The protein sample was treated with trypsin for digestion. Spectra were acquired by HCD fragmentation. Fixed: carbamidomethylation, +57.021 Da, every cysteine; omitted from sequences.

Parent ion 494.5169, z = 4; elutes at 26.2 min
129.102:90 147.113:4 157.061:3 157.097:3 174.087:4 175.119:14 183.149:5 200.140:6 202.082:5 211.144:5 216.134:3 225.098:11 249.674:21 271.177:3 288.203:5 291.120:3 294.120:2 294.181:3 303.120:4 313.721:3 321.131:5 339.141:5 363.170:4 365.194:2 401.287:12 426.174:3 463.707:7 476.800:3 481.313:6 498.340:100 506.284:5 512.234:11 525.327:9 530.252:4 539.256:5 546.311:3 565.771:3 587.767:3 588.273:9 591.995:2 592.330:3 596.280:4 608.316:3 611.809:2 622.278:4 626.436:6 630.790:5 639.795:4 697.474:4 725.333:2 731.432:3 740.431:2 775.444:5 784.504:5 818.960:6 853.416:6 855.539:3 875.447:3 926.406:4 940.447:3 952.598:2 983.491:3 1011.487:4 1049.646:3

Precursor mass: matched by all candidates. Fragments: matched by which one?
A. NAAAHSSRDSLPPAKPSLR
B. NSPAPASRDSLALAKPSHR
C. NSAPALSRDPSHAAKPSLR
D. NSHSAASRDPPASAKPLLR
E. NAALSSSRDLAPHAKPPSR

Answer: D, NSHSAASRDPPASAKPLLR. Matched fragment ions of the b and y series: 2 for A, 3 for B, 4 for C, 26 for D and 1 for E.

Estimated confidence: near certain
Fragment annotation: 174.087 [a2]; 175.119 [y1]; 183.149 [internal PL-CO]; 200.140 [internal AK]; 202.082 [b2]; 211.144 [internal PL]; 225.098 [internal SH]; 249.674 [y4 2+]; 271.177 [y2-NH3]; 288.203 [y2]; 313.721 [y5 2+]; 321.131 [b3-H2O]; 339.141 [b3]; 401.287 [y3]; 426.174 [b4]; 463.707 [b9 2+]; 476.800 [y9 2+]; 481.313 [y4-NH3]; 498.340 [y4]; 512.234 [b10 2+]; 525.327 [y10 2+]; 546.311 [y16 3+]; 587.767 [b12-NH3 2+]; 591.995 [y17 3+]; 592.330 [y17 3+ iso1]; 596.280 [b12 2+]; 626.436 [y5]; 630.790 [b13-H2O 2+]; 639.795 [b13 2+]; 697.474 [y6]; 775.444 [y15 2+]; 784.504 [y7]; 818.960 [y16 2+]; 855.539 [y8]; 926.406 [b9]; 952.598 [y9]; 1049.646 [y10]